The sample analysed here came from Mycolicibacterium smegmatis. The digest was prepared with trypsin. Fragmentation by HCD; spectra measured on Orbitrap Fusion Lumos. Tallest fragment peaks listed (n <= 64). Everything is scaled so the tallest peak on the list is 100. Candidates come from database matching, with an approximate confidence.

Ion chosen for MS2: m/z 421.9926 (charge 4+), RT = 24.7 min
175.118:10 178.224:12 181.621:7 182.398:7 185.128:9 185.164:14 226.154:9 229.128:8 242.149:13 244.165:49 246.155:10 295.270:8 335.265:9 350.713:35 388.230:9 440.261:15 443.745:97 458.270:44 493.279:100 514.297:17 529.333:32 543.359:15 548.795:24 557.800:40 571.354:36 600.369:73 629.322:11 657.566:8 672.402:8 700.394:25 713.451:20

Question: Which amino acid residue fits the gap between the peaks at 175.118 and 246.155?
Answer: Gap 71.037: alanine (A), residue mass 71.037.

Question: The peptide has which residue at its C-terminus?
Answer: R, that is, arginine.

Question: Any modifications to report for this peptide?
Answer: No, none to report.

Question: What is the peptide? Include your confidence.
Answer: TRISIEVADRGVAAAR (confidence 99%)

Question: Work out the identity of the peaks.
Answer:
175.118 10 y1
178.224 12 ?
181.621 7 ?
182.398 7 ?
185.128 9 ?
185.164 14 ?
226.154 9 ?
229.128 8 y2-NH3
242.149 13 VAA internal
244.165 49 ?
246.155 10 y2
295.270 8 ?
335.265 9 ?
350.713 35 y7++
388.230 9 y4
440.261 15 b4-H2O
443.745 97 y9++
458.270 44 b4
493.279 100 ?
514.297 17 ?
529.333 32 ?
543.359 15 a5
548.795 24 y11-H2O++
557.800 40 y11++
571.354 36 b5
600.369 73 ?
629.322 11 ?
657.566 8 ?
672.402 8 a6
700.394 25 b6
713.451 20 ?

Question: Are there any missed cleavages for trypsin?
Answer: 2 in total, after R2 and R10.

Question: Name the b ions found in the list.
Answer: b4, b5 and b6.

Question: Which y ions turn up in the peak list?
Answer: y1, y2, y4, y7, y9 and y11.